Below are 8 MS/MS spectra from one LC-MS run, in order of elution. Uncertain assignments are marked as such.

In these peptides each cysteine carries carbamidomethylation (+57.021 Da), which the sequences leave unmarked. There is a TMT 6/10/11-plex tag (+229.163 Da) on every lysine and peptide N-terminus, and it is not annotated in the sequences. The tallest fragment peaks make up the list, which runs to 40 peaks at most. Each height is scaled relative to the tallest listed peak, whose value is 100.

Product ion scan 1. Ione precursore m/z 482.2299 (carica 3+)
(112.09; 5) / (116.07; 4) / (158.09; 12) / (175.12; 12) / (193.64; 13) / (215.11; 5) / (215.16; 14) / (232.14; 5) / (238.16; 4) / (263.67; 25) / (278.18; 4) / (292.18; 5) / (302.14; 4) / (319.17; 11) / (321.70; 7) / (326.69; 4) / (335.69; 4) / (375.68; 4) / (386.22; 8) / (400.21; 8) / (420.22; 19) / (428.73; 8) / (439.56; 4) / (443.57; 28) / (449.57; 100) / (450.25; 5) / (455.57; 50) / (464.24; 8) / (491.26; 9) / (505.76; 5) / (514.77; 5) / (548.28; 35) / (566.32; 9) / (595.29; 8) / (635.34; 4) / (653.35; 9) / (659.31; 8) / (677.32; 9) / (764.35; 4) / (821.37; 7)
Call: RAS[Phospho]GSEGATSGR (firm, 99%)
Molecular formula: C50[13C]4H95N19[15N]O24P
Calculated monoisotopic mass: 1443.6670 Da
Error: +0.6 ppm
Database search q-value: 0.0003
From protein: histone deacetylase (CHLRE_11g467706v5, A0A2K3D7S0)
Taxon: Chlamydomonas reinhardtii
Explained peaks: parent-H3PO4+++ (449.57), y6 (548.28), b3-H3PO4++ (263.67), y4 (420.22), b1++ (193.64), y1-NH3 (158.09), y1 (175.12), y3 (319.17), y5 (491.26), y7 (677.32), b7-H3PO4++ (428.73), y7-H2O (659.31), b8-H3PO4++ (464.24), b6-H3PO4++ (400.21), y9 (821.37), b9-H3PO4++ (514.77), y2-NH3 (215.11), b4-H3PO4++ (292.18), imm(R-NH3) (112.09), y2 (232.14), b5-H3PO4++ (335.69), y8 (764.35), y3-NH3 (302.14), b5-H2O++ (375.68)

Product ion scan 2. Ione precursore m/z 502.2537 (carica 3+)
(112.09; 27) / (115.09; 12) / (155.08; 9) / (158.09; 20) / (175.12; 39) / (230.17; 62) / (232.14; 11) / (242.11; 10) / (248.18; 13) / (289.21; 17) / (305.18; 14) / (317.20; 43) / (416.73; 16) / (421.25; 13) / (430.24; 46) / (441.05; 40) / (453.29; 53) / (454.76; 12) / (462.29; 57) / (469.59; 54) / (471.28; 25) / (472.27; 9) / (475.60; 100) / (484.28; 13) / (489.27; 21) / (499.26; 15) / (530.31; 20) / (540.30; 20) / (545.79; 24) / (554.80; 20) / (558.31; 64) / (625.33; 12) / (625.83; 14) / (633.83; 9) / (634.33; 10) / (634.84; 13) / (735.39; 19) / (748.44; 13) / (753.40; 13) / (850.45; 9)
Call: SPGSPPRS[Phospho]PTGR (good, 95%)
Molecular formula: C57[13C]4H103N19[15N]O22P
Calculated monoisotopic mass: 1503.7398 Da
Error: -0.3 ppm
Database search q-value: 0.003
From protein: Uncharacterized protein (CHLRE_16g674600v5, A0A2K3CVH4)
Taxon: Chlamydomonas reinhardtii
Explained peaks: b4 (558.31), whole tag (230.17), parent-H3PO4+++ (469.59), y4 (430.24), b1 (317.20), y1 (175.12), imm(R-NH3) (112.09), b3 (471.28), y11-H3PO4++ (545.79), b8-H3PO4++ (489.27), b4-H2O (540.30), a4 (530.31), y1-NH3 (158.09), a1 (289.21), y5-H3PO4 (499.26), b7++ (454.76), y2 (232.14), internal-PGS (242.11), internal-PG (155.08)

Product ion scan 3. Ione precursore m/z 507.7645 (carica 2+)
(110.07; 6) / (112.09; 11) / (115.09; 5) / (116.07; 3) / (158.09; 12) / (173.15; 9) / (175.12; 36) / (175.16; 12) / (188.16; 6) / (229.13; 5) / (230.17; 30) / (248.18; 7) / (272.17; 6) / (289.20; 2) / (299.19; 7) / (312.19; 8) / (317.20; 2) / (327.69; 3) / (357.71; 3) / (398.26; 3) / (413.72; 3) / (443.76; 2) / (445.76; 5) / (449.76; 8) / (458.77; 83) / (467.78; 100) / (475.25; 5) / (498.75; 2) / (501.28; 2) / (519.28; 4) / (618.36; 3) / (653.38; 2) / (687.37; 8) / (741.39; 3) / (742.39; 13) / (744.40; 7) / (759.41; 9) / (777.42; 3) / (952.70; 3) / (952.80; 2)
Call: S[Phospho]VATTAR (good, 95%)
Molecular formula: C36[13C]4H73N11[15N]O16P
Calculated monoisotopic mass: 1013.5110 Da
Error: +3.4 ppm
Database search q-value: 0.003
From protein: EF-hand domain-containing protein (CHLRE_09g413950v5, A0A2K3DFU4)
Taxon: Chlamydomonas reinhardtii
Explained peaks: parent-H3PO4++ (458.77), y1 (175.12), whole tag (230.17), y1-NH3 (158.09), imm(R-NH3) (112.09), y2-NH3 (229.13), y5 (519.28), b2-H3PO4 (398.26), y6 (618.36), y5-H2O (501.28), parent-H2O++ (498.75)

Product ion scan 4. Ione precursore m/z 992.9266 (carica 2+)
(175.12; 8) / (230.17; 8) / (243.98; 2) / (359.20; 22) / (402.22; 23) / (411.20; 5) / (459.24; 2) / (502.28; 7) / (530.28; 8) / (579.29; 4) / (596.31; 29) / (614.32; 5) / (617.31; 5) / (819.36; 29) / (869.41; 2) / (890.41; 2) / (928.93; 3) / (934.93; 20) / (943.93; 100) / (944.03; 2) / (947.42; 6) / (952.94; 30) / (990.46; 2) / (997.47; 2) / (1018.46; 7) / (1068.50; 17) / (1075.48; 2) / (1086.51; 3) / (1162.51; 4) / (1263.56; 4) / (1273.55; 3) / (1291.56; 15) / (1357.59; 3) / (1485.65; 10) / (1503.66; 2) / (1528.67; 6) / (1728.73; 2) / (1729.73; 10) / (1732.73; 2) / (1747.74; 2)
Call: GDGASSDAGAGSEPAS[Phospho]PSR (firm, 99%)
Molecular formula: C72[13C]4H123N23[15N]O36P
Calculated monoisotopic mass: 1983.8374 Da
Error: +0.6 ppm
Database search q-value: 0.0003
From protein: Cilia- and flagella-associated protein 69 ARM repeats domain-containing protein (CHLRE_03g168200v5, A0A2K3DWV9)
Taxon: Chlamydomonas reinhardtii
Explained peaks: parent-H3PO4++ (943.93), y6-H3PO4 (596.31), b7 (819.36), b2 (402.22), y3 (359.20), y12-H3PO4 (1068.50), b13 (1291.56), y17-H3PO4 (1485.65), y1 (175.12), whole tag (230.17), b4 (530.28), a4 (502.28), b10 (1018.46), b9 (947.42), b16-H3PO4 (1528.67), b5 (617.31), b12 (1162.51), a13 (1263.56), y15-H3PO4 (1357.59), b13-H2O (1273.55), a10 (990.46), b8 (890.41), b11 (1075.48), b3 (459.24), y9-H3PO4 (869.41), y11-H3PO4 (997.47)

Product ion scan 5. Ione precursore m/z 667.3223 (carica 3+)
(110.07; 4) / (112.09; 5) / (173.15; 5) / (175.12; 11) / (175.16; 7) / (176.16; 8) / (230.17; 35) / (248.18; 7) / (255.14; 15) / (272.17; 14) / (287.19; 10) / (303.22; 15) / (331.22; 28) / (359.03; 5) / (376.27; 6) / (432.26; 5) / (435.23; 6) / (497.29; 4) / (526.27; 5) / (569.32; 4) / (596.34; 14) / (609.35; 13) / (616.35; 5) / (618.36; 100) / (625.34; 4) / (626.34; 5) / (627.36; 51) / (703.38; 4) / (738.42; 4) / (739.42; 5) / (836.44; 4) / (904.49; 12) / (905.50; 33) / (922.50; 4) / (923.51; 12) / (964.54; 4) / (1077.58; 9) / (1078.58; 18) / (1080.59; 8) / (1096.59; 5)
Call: TTPSSTTAADGLGATS[Phospho]PR (tentative, 50%); else TTPSSTT[Phospho]AADGLGATSPR (speculative, 15%); else TTPSST[Phospho]TAADGLGATSPR (speculative, 15%); else TTPSSTTAADGLGAT[Phospho]SPR (speculative, 5%)
The peaks do not settle the modification site.
From protein: Uncharacterized protein (CHLRE_12g555378v5, A0A2K3D742)
Taxon: Chlamydomonas reinhardtii
Explained peaks under the best match: whole tag (230.17), b1 (331.22), a1 (303.22), y2-NH3 (255.14), y2 (272.17), y1 (175.12), b2 (432.26), imm(R-NH3) (112.09), b4 (616.35), b5 (703.38)

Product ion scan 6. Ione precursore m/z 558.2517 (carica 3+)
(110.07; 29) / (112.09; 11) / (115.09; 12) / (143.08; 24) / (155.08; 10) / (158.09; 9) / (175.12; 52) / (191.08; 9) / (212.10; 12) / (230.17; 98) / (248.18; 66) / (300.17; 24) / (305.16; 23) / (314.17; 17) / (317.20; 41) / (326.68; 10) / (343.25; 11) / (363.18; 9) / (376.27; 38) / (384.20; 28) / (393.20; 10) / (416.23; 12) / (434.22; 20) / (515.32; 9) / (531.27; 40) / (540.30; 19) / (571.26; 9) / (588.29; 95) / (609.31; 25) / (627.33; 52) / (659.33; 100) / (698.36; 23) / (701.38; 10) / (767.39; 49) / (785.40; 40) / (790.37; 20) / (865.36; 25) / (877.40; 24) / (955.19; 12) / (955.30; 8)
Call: SPGS[Phospho]SASMAGPAGMR (fair, 75%); else SPGSS[Phospho]ASMAGPAGMR (speculative, 20%)
The peaks do not settle the modification site.
From protein: Flagellar associated protein (CHLRE_09g387689v5, A0A2K3DDV4)
Taxon: Chlamydomonas reinhardtii
Explained peaks under the best match: y7 (659.33), whole tag (230.17), y6 (588.29), b5-H3PO4 (627.33), y1 (175.12), b1 (317.20), y5 (531.27), b7-H3PO4 (785.40), b7-H2O (865.36), y9 (877.40), b6-H3PO4 (698.36), y4 (434.22), y8 (790.37), b4-H3PO4 (540.30), imm(R-NH3) (112.09), internal-PG (155.08), y1-NH3 (158.09), y3 (363.18), y6-NH3 (571.26)

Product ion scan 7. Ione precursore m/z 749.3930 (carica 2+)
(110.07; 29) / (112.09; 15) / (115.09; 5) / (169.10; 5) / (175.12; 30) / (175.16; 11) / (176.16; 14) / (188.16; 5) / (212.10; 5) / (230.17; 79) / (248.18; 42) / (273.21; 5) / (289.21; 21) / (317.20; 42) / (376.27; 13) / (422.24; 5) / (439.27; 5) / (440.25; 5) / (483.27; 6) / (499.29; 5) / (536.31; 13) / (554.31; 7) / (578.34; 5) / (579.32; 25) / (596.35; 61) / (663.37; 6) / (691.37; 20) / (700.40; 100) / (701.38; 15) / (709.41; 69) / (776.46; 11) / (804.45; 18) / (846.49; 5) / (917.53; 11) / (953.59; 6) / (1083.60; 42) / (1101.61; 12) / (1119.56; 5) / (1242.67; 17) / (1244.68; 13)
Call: SPS[Phospho]AHLPPLNR (good, 90%); else S[Phospho]PSAHLPPLNR (speculative, 5%)
The peaks do not settle the modification site.
Molecular formula: C60[13C]4H106N18[15N]O20P
Calculated monoisotopic mass: 1496.7704 Da
Error: +0.7 ppm
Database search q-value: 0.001
From protein: Flagellar associated protein (CHLRE_02g077600v5, A0A2K3E0D7)
Taxon: Chlamydomonas reinhardtii
Explained peaks under the best match: parent-H3PO4++ (700.40), whole tag (230.17), y5 (596.35), b1 (317.20), y10-H3PO4 (1083.60), y1 (175.12), imm(H) (110.07), y5-NH3 (579.32), a1 (289.21), b5-H3PO4 (691.37), b6-H3PO4 (804.45), imm(R-NH3) (112.09), y8 (917.53), b4-H3PO4 (554.31), b3-H3PO4 (483.27), y7 (846.49), internal-PPLN (422.24), y4 (499.29)

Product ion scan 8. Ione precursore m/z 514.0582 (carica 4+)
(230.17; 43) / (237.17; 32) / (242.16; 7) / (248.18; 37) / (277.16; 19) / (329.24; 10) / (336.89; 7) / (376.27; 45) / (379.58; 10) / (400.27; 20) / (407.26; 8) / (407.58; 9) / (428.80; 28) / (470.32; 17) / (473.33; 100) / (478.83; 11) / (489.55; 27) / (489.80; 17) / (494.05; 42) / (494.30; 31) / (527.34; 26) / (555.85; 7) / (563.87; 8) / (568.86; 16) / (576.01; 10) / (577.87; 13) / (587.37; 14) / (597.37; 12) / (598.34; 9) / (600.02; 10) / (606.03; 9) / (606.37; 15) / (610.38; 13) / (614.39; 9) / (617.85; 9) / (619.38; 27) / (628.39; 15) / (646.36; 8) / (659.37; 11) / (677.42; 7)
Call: VAVKT[Phospho]NTTLNPK (good, 95%)
Molecular formula: C80[13C]12H161N19[15N]3O27P
Calculated monoisotopic mass: 2052.1953 Da
Error: +4.1 ppm
From protein: RIB72 protein (CHLRE_02g091700v5, Q8LKK4)
Taxon: Chlamydomonas reinhardtii
Explained peaks: y2 (473.33), y1 (376.27), whole tag (230.17), y2++ (237.17), b4++ (428.80), b6-H3PO4++ (527.34), b2 (400.27), b5-H3PO4++ (470.32), b8-H3PO4++ (628.39), y3 (587.37), b7-H3PO4++ (577.87), b1 (329.24), b7-H2O++ (617.85)

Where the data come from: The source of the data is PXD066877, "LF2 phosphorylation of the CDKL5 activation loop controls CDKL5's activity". Species: Chlamydomonas reinhardtii. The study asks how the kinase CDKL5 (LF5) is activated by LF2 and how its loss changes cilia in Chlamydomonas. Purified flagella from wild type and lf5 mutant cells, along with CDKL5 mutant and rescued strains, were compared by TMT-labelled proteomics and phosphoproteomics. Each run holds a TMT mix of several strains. Sample conditions: method: TMT 6-plex, Q Exactive Plus. Digestion: trypsin. The technique used to fragment the peptides was HCD.